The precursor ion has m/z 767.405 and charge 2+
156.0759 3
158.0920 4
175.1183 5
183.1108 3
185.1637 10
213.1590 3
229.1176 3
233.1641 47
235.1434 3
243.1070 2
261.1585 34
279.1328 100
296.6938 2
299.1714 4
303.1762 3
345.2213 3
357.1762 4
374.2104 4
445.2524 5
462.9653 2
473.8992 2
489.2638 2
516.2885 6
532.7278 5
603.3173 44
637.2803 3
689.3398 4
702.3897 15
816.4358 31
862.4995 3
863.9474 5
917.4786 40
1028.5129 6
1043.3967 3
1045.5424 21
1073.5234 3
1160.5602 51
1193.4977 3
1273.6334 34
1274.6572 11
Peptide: FILDQTNVSAAAQR (prob. 99%)
Modifications: none
Elemental formula: C66H108N20O22
Matched intensity: 67%
Protein match: Heterogeneous nuclear ribonucleoprotein U (HNRNPU, Q00839)
Location: 577-590
Organism: Homo sapiens
Measured neutral mass: 1532.795 Da
Cleavage: one end was not made by the enzyme
Assignments: 158.0920 (y1-NH3); 175.1183 (y1); 229.1176 (int LD); 233.1641 (a2); 261.1585 (b2); 303.1762 (y2); 357.1762 (int LDQ); 374.2104 (y3); 445.2524 (y4); 489.2638 (b4); 516.2885 (y5); 603.3173 (y6); 702.3897 (y7); 816.4358 (y8); 917.4786 (y9); 1028.5129 (y10-NH3); 1045.5424 (y10); 1160.5602 (y11); 1273.6334 (y12)

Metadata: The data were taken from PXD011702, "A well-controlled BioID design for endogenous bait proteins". The sample originates from Homo sapiens. Digestion was done with trypsin. The mass spectrometer used for acquisition was Q Exactive. Fragments with a clear isotope pattern were recalculated as singly charged ions.